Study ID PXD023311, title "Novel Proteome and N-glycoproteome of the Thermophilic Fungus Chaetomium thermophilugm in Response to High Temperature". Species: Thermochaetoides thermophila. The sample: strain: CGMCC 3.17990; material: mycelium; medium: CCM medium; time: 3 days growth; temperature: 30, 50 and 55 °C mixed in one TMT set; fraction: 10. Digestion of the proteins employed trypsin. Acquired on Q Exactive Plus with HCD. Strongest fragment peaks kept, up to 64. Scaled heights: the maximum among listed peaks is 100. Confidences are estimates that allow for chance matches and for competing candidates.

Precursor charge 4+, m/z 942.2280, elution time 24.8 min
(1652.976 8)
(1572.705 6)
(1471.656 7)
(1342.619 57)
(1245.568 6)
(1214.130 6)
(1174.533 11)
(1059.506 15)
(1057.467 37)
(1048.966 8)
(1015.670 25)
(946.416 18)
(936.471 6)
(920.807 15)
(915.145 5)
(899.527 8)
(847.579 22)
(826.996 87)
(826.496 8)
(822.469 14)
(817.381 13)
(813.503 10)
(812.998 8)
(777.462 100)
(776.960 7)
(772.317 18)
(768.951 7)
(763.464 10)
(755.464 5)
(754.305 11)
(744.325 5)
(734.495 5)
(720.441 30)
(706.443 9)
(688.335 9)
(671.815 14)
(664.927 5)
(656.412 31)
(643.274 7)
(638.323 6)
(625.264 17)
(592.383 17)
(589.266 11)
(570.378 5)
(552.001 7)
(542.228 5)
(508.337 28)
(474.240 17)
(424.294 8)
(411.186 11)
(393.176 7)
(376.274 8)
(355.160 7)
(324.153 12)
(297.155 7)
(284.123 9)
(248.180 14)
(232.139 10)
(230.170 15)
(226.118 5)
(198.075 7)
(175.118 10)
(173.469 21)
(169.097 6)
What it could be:
1) (tmt)-K(tmt)FLPAPAQQNVPPESMTEPADLEEVDNANR [very high]
Mods: a TMT 6/10/11-plex tag on the N-terminus and a TMT 6/10/11-plex tag on K1
Formula: C158[13C]8H263N41[15N]2O54S
Theoretical neutral mass: 3764.9085 Da
Protein match: Mitochondrial protein import protein mas5-like protein (CTHT_0067190, G0SGQ5)
Residues: 360-389
Species: Chaetomium thermophilum
Stretches of unproven order: K1-F2, P4-A5, P6-A7, P12-M16, N27-N29
Peaks accounted for: {"int PA": 169.097, "y1": 175.118, "tag ion": 230.170, "int PAD": 284.123, "int PAQ": 297.155, "int PPE": 324.153, "int PPES": 411.186, "b3 2+": 424.294, "y4": 474.240, "b5 2+": 508.337, "int PPESM": 542.228, "y5": 589.266, "b7 2+": 592.383, "int PAQQNV": 638.323, "int PPESMT": 643.274, "b8 2+": 656.412, "y12 2+": 671.815, "y6": 688.335, "b9 2+": 720.441, "b2": 734.495, "b10-NH3 2+": 768.951, "b10 2+": 777.462, "y7": 817.381, "b11 2+": 826.996, "b3": 847.579, "y8": 946.416, "b5": 1015.670, "y19-NH3 2+": 1048.966, "y19 2+": 1057.467, "y9": 1059.506, "y10": 1174.533, "y11": 1245.568, "y12": 1342.619, "y13": 1471.656, "y14": 1572.705, "b11": 1652.976}